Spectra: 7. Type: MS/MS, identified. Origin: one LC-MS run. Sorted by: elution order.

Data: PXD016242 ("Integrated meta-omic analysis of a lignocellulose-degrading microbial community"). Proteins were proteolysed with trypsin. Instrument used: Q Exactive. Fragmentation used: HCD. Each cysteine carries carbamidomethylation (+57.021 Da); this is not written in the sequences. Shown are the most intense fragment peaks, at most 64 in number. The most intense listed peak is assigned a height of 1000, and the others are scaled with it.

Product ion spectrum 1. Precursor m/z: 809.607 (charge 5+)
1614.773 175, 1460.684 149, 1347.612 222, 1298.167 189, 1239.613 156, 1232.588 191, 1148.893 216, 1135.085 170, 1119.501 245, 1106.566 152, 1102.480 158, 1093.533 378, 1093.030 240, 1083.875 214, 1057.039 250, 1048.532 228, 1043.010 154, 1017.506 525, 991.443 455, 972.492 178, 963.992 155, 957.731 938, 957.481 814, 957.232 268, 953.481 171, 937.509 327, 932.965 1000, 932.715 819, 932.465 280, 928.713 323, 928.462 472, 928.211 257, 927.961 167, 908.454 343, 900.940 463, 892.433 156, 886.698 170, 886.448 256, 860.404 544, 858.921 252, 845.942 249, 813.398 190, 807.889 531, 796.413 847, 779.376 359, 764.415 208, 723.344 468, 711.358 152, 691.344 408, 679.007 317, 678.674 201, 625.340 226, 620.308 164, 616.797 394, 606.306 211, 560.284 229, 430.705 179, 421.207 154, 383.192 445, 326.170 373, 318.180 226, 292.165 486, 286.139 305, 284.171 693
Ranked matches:
1. AFVGEYKPTHYLLDRENPISVGPLDLQMHYFEHK [highly likely]
PTMs: none | Molecular formula: C187H275N47O52S | Taxon: Acetivibrio thermocellus
Assigned peaks: 284.171 y2 | 560.284 y4 | 723.344 y5 | 860.404 y6 | 430.705 y6²⁺ | 991.443 y7 | 1119.501 y8 | 1232.588 y9 | 616.797 y9²⁺ | 1347.612 y10 | 1460.684 y11 | 779.376 y12²⁺ | 1614.773 y13 | 807.889 y13²⁺ | 900.940 y15²⁺ | 957.481 y16²⁺ | 1083.875 y27³⁺ | 318.180 b3 | 1017.506 b17²⁺ | 678.674 b17³⁺ | 1102.480 y8-NH3 | 892.433 y15-NH3²⁺ | 286.139 internal-VGE | 326.170 internal-PLD | 383.192 internal-GPLD | 421.207 internal-EYK | 679.007 b17³⁺+i

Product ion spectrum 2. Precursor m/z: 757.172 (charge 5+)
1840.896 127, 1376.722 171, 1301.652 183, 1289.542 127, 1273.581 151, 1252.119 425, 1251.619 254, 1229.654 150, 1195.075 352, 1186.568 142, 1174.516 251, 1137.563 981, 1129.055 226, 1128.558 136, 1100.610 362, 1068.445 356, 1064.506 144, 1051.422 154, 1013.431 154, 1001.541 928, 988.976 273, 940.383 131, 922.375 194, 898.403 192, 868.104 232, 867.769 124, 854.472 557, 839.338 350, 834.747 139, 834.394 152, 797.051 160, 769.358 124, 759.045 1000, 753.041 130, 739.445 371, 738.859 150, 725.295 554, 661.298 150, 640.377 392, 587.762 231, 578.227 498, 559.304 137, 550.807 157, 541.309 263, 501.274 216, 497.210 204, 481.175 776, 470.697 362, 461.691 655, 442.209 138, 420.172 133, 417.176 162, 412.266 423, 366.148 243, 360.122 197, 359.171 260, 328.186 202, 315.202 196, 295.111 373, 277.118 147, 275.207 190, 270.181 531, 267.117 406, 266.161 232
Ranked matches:
1. M[Oxidation]FADPFNTAGLVIDPSLHNGYEFEVFDVVEHKK [almost certain]
PTMs: oxidation on M1 | Molecular formula: C174H253N41O52S | Taxon: Methanothermobacter thermautotrophicus
Assigned peaks: 275.207 y2 | 412.266 y3 | 541.309 y4 | 640.377 y5 | 739.445 y6 | 854.472 y7 | 1001.541 y8 | 501.274 y8²⁺ | 1100.610 y9 | 550.807 y9²⁺ | 1229.654 y10 | 1376.722 y11 | 988.976 y16²⁺ | 1137.563 y19²⁺ | 1195.075 y20²⁺ | 797.051 y20³⁺ | 1251.619 y21²⁺ | 834.747 y21³⁺ | 867.769 y22³⁺ | 295.111 b2 | 366.148 b3 | 481.175 b4 | 578.227 b5 | 725.295 b6 | 839.338 b7 | 940.383 b8 | 1068.445 b10 | 1128.558 y19-H2O²⁺ | 1129.055 y19-NH3²⁺ | 1186.568 y20-NH3²⁺ | 417.176 b4-CH4SO | 661.298 b6-CH4SO | 922.375 b8-H2O | 1051.422 b10-NH3 | 267.117 a2 | 266.161 internal-HK | 270.181 internal-GLV | 277.118 internal-EF | 328.186 internal-VID | 359.171 internal-PFN | 868.104 y22³⁺+i | 1252.119 y21²⁺+i

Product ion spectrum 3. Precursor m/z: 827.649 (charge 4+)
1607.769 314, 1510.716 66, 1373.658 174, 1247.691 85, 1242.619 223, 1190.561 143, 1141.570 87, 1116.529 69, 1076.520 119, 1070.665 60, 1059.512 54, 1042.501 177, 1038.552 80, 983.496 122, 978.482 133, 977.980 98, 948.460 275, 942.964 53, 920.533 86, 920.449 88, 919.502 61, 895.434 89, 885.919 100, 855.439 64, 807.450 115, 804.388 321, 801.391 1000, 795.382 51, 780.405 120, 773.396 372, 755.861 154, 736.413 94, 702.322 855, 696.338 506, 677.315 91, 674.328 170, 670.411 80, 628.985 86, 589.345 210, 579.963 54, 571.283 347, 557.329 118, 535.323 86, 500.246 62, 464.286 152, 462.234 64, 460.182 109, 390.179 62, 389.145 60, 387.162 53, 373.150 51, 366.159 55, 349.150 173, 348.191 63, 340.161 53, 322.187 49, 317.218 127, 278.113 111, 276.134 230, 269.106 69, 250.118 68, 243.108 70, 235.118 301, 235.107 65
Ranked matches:
1. DRDIAMVFQNYALYPHMTVFDNMAFGLK [almost certain]
PTMs: none | Molecular formula: C151H223N37O41S3 | Taxon: Thermoclostridium stercorarium
Assigned peaks: 317.218 y3 | 464.286 y4 | 535.323 y5 | 780.405 y7 | 895.434 y8 | 1042.501 y9 | 1141.570 y10 | 1242.619 y11 | 1373.658 y12 | 1510.716 y13 | 755.861 y13²⁺ | 1607.769 y14 | 804.388 y14²⁺ | 885.919 y15²⁺ | 977.980 y17²⁺ | 1059.512 y18²⁺ | 1116.529 y19²⁺ | 387.162 b3 | 500.246 b4 | 571.283 b5 | 702.322 b6 | 801.391 b7 | 948.460 b8 | 1076.520 b9 | 1190.561 b10 | 677.315 b11²⁺ | 795.382 y14-H2O²⁺ | 674.328 a6 | 773.396 a7 | 235.107 internal-YA | 235.118 internal-PH | 243.108 internal-QN | 250.118 internal-NY-CO | 269.106 internal-HM | 276.134 internal-FQ | 278.113 internal-NY | 348.191 internal-YAL | 349.150 internal-NYA | 366.159 internal-PHM | 390.179 internal-FQN | 462.234 internal-NYAL | 978.482 y17²⁺+i

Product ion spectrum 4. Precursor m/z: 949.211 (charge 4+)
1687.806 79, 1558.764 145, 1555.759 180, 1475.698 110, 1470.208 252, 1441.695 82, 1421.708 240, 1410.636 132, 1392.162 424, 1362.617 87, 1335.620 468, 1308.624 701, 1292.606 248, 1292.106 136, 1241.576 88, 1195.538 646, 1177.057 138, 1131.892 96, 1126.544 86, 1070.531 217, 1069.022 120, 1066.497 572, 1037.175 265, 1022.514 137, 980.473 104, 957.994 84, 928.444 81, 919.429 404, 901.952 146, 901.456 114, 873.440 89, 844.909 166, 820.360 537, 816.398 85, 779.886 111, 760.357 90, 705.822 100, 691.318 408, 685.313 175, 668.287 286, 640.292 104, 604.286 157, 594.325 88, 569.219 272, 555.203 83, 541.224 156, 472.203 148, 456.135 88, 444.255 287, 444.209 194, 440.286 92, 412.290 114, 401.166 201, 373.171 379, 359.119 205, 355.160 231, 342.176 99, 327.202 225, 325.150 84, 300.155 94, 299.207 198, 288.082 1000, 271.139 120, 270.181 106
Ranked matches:
1. GDDIANVGLGVLSTETDKSAYEHLLEFVESCPATR [almost certain]
PTMs: only the fixed ones | Molecular formula: C163H257N43O59S | Taxon: Methanothermobacter thermautotrophicus
Assigned peaks: 444.255 y4 | 604.286 y5 | 691.318 y6 | 820.360 y7 | 919.429 y8 | 1066.497 y9 | 1195.538 y10 | 1308.624 y11 | 1421.708 y12 | 1558.764 y13 | 779.886 y13²⁺ | 1687.806 y14 | 1069.022 y18²⁺ | 1126.544 y19²⁺ | 1177.057 y20²⁺ | 1241.576 y21²⁺ | 1292.106 y22²⁺ | 1335.620 y23²⁺ | 1392.162 y24²⁺ | 928.444 y24³⁺ | 1470.208 y26²⁺ | 980.473 y26³⁺ | 1037.175 y28³⁺ | 1131.892 y31³⁺ | 288.082 b3 | 401.166 b4 | 472.203 b5 | 685.313 b7 | 569.219 b6-NH3 | 668.287 b7-NH3 | 373.171 a4 | 444.209 a5 | 270.181 internal-VGL | 271.139 internal-NVG | 300.155 internal-DIA | 327.202 internal-VGLG | 342.176 internal-ANVG | 1292.606 y22²⁺+i

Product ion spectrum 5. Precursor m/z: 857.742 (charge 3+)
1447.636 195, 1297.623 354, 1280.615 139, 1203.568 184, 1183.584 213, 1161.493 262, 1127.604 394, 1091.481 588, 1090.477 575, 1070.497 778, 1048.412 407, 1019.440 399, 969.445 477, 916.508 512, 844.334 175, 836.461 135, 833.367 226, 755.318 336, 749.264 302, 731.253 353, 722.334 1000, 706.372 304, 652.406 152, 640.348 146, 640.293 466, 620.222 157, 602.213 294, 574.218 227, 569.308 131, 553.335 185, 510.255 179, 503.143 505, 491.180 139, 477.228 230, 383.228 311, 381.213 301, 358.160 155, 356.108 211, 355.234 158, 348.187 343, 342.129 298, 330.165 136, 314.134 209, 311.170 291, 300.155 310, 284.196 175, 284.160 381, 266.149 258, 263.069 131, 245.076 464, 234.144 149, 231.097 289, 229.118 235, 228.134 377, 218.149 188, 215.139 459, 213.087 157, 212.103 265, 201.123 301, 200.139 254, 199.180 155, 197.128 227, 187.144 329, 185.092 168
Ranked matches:
1. EEDM[Oxidation]VEIADLINLTITDYENSK [almost certain]
PTMs: oxidation on M4 | Molecular formula: C109H175N25O44S | Taxon: Acetivibrio thermocellus
Assigned peaks: 234.144 y2 | 348.187 y3 | 477.228 y4 | 640.293 y5 | 755.318 y6 | 969.445 y8 | 1070.497 y9 | 1183.584 y10 | 1297.623 y11 | 620.222 b5 | 749.264 b6 | 1048.412 b9 | 1161.493 b10 | 356.108 b3-H2O | 503.143 b4-H2O | 602.213 b5-H2O | 731.253 b6-H2O | 844.334 b7-H2O | 231.097 a2 | 300.155 internal-IAD | 330.165 internal-ITD | 491.180 internal-EDM[Oxidation]V

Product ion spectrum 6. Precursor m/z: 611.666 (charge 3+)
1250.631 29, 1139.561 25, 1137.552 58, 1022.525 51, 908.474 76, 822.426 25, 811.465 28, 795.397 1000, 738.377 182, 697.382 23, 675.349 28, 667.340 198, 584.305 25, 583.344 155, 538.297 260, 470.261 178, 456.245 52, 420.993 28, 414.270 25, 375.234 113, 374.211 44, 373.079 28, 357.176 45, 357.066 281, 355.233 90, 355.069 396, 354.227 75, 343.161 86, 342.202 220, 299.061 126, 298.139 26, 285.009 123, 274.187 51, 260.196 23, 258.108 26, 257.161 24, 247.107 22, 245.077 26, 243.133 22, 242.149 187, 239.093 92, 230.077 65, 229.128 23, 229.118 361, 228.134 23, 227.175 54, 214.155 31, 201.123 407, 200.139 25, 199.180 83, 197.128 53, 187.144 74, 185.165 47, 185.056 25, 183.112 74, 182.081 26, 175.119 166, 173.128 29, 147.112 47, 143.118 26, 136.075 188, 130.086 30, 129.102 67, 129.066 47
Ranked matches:
1. DLLQIIDNIGAEYTVR [almost certain]
PTMs: none | Molecular formula: C81H133N21O27
Assigned peaks: 175.119 y1 | 274.187 y2 | 375.234 y3 | 538.297 y4 | 667.340 y5 | 738.377 y6 | 795.397 y7 | 908.474 y8 | 1022.525 y9 | 1137.552 y10 | 1250.631 y11 | 229.118 b2 | 342.202 b3 | 470.261 b4 | 583.344 b5 | 257.161 y2-NH3 | 201.123 a2 | 129.066 internal-GA | 199.180 internal-LL-CO | 200.139 internal-NI-CO | 214.155 internal-LQ-CO | 227.175 internal-LL | 228.134 internal-NI | 230.077 internal-DN | 242.149 internal-LQ | 258.108 internal-GAE | 343.161 internal-IDN | 355.233 internal-LLQ | 456.245 internal-IIDN | 136.075 imm Y

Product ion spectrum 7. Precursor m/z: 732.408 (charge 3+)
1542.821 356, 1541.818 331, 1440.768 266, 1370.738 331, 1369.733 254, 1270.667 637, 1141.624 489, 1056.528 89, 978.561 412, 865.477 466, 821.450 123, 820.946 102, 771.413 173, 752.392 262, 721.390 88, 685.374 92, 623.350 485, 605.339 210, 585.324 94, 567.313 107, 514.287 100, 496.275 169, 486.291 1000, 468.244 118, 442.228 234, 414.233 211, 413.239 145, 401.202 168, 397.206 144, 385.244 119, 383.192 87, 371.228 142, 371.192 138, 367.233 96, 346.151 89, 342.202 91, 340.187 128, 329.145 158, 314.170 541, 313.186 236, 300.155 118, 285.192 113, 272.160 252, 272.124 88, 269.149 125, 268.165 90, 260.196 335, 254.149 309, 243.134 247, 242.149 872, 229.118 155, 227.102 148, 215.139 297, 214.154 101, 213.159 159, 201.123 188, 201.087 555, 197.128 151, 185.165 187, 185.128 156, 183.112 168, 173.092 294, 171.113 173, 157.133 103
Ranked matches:
1. KILDAIGDVEGLSLRDLPDR [highly likely]
PTMs: none | Molecular formula: C95H163N27O32 | Taxon: Acetomicrobium mobile
Assigned peaks: 771.413 y6 | 1141.624 y10 | 1270.667 y11 | 1369.733 y12 | 685.374 y12²⁺ | 1541.818 y14 | 1370.738 y12+i | 1542.821 y14+i